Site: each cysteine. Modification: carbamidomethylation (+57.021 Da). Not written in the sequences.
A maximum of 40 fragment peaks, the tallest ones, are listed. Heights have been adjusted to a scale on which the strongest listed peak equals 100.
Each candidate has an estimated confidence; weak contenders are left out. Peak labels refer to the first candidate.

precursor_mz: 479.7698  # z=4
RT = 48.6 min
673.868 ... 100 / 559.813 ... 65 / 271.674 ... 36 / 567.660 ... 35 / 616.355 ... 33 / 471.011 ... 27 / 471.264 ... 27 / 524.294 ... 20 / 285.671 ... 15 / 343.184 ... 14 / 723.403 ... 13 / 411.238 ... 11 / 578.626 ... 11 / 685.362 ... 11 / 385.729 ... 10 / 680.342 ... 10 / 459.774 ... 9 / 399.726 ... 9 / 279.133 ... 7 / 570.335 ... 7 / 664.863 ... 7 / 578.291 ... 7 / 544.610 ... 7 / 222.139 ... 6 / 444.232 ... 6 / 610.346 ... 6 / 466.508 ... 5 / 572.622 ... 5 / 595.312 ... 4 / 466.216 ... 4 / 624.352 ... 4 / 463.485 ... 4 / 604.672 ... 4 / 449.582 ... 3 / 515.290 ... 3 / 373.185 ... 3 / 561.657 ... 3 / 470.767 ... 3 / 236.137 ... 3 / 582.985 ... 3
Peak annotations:
y8^2: 459.774
y9^2: 524.294
y10^2: 559.813
y11^2: 616.355
y11^3: 411.238
y12^2: 673.868
y12^3: 449.582
y13^2: 723.403
y15^3: 567.660
y16^3: 610.346
b4: 471.264
b4^2: 236.137
b5: 570.335
b5^2: 285.671
b6: 685.362
b6^2: 343.184
b7^2: 399.726
y3-H2O: 373.185
y9-H2O^2: 515.290
y12-H2O^2: 664.863
Leading candidate: SQRVVDLAEVTAKKW(ox)VA
Match probability: 70%
Could also be: n/a
Neutral mass: 1915.050 Da

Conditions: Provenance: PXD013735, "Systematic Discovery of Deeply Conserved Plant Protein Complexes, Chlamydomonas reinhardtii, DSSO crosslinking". The sample is from Chlamydomonas reinhardtii. Native lysate fractionated on BioSep SEC-s-4000; fractions crosslinked with 0.5 mM DSSO for 1 h, ultrafiltered, reduced/alkylated, digested with trypsin or chymotrypsin, C18 desalted; Orbitrap Fusion Lumos, 135 min data-dependent MS2 (CID) and MS3 (HCD) crosslink method. Experimental condition: run type: fraction series; strain: UTEX 90; material: whole-cell native extract; treatment: DSSO crosslinking (0.5 mM, 1 hour); extract: size exclusion chromatography fraction of native extract; fraction: SEC fraction 19. Proteins were digested with chymotrypsin. Which instrument and fragmentation? Orbitrap Fusion Lumos and CID.